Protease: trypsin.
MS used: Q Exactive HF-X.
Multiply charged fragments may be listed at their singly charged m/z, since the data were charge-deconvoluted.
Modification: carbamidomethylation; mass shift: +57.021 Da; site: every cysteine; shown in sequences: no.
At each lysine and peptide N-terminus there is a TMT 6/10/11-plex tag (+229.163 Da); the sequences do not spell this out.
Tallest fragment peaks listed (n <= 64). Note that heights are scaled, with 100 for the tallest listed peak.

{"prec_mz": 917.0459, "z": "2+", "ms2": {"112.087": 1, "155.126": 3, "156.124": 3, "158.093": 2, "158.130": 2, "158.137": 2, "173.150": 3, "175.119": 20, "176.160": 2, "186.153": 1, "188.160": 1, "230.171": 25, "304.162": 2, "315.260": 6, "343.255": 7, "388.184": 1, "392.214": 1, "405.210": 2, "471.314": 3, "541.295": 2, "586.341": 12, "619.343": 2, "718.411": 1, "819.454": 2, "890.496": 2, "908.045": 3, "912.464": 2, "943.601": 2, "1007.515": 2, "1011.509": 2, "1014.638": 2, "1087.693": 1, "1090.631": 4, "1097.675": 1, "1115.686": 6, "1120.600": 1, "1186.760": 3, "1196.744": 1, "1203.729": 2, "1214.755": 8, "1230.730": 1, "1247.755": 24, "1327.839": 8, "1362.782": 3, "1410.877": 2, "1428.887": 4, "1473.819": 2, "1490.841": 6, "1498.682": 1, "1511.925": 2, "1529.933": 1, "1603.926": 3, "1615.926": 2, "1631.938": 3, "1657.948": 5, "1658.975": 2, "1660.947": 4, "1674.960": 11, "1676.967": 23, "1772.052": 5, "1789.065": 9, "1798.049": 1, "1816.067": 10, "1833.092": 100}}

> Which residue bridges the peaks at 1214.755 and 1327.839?
A gap of 113.084 fits leucine or isoleucine (L/I), residue mass 113.084.

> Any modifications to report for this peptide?
No reportable modification.

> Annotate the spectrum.
175.119 -> y1 +R, 304.162 -> y2 +E, 405.210 -> y3 +T, 619.343 -> y5 +LT, 718.411 -> y6 +V, 819.454 -> y7 +T, 890.496 -> y8 +A, 1247.755 -> y9 +K, 1362.782 -> y10 +D, 1490.841 -> y11 +Q, 343.255 -> b1 +L, 471.314 -> b2 +Q, 586.341 -> b3 +D, 943.601 -> b4 +K, 1014.638 -> b5 +A, 1115.686 -> b6 +T, 1214.755 -> b7 +V, 1327.839 -> b8 +L, 1428.887 -> b9 +T, 1529.933 -> b10 +T, 1658.975 -> b11 +E, 158.093 -> y1-NH3, 388.184 -> y3-NH3, 1230.730 -> y9-NH3, 1473.819 -> y11-NH3, 1097.675 -> b6-H2O, 1196.744 -> b7-H2O, 1410.877 -> b9-H2O, 1511.925 -> b10-H2O, 315.260 -> a1, 1087.693 -> a6, 1186.760 -> a7, 908.045 -> prec-H2O++, 1833.092 -> prec, 112.087 -> imm R-NH3, 230.171 -> tag ion

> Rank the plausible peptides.
LQDKATVLTTER, 0.99

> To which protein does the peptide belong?
Pre-mRNA-processing factor 19 (PRPF19, Q9UMS4), residues 176 to 187.